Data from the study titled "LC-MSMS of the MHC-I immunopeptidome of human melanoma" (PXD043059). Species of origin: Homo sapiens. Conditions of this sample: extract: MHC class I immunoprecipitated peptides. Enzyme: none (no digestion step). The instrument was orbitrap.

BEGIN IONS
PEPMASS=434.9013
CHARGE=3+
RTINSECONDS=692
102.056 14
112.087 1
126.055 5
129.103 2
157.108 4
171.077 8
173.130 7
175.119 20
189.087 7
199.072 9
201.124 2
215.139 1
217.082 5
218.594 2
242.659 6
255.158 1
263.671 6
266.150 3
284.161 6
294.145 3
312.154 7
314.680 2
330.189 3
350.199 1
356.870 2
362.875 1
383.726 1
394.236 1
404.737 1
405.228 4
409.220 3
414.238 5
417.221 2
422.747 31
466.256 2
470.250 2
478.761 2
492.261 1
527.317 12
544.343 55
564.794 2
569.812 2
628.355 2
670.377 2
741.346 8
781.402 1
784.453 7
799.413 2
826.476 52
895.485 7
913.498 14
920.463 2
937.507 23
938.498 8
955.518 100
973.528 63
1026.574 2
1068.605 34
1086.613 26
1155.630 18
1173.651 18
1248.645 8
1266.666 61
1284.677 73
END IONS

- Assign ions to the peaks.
  102.056 → a1
112.087 → imm. R-NH3
157.108 → y1-H2O
173.130 → internal-SI-CO
175.119 → y1
189.087 → a2
199.072 → b2-H2O
201.124 → internal-SI
217.082 → b2
312.154 → b3-H2O
330.189 → y5++
362.875 → y9+++
394.236 → y6++
414.238 → y7-NH3++
422.747 → y7++
527.317 → y4-NH3
544.343 → y4
564.794 → b10++
741.346 → b7-H2O
826.476 → y7-H2O
955.518 → y8-H2O
973.528 → y8
1068.605 → y9-H2O
1086.613 → y9
1155.630 → y10-H2O
1173.651 → y10

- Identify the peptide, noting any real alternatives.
  ESIEGKDGRRR
Estimated confidence: 99%
Close rivals: none close